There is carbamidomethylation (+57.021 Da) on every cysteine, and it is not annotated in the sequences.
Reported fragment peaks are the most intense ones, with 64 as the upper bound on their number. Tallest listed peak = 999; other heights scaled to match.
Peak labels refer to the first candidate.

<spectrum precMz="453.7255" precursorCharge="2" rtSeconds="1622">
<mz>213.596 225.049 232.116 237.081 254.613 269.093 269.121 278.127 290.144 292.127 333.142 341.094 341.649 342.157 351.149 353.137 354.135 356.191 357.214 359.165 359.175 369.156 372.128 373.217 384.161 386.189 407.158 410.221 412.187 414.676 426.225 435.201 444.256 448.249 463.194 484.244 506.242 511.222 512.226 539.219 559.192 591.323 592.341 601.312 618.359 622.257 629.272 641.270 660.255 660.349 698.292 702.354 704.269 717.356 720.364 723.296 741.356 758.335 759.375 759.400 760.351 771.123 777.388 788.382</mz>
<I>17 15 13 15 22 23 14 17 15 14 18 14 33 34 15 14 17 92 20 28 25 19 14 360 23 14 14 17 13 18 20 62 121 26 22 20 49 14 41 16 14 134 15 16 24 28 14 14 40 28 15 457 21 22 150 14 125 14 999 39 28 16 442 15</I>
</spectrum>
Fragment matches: no assignments
Candidate sequences: unknown

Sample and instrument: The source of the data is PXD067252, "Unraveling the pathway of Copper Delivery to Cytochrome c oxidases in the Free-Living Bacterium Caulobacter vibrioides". The sample was taken from Caulobacter vibrioides NA1000. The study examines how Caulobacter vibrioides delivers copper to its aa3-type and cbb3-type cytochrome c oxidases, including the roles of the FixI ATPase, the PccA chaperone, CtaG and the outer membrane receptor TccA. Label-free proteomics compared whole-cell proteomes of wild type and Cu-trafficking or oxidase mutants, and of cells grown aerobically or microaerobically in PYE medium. Proteolysis: trypsin. The instrument used was timsTOF Pro.